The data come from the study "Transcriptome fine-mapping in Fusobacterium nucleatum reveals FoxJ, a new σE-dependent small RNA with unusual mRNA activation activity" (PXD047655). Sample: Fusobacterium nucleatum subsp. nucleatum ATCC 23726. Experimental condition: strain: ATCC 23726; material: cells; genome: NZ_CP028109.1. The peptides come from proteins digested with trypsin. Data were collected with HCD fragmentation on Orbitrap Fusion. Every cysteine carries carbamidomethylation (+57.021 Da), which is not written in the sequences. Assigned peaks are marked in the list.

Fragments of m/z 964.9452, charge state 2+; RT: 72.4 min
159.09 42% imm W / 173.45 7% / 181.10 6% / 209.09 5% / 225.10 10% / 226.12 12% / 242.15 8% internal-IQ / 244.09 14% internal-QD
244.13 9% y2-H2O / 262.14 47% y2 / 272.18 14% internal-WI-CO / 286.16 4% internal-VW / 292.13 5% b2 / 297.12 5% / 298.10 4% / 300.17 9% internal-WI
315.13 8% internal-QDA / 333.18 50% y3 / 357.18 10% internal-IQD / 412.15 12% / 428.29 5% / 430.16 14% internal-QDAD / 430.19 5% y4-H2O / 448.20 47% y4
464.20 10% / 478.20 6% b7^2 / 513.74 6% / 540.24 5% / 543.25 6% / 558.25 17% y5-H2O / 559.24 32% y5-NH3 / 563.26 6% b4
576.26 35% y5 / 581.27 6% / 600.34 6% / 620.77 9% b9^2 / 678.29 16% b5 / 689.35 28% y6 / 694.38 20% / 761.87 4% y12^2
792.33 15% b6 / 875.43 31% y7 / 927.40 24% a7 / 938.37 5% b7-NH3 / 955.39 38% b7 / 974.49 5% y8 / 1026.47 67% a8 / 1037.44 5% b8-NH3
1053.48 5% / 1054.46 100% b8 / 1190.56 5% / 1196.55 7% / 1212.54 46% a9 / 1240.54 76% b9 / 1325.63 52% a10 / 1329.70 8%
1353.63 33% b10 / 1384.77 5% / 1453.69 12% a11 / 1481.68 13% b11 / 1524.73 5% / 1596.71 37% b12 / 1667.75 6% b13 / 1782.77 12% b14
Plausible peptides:
* YQDRDNYVWIQDADK (confident)
Monoisotopic mass: 1927.8701 Da; Precursor error: +3.0 ppm; Matched intensity: 87%; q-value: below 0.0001; Protein: Urocanate hydratase (hutU, D5RDU2); Neutral mass: 1927.876 Da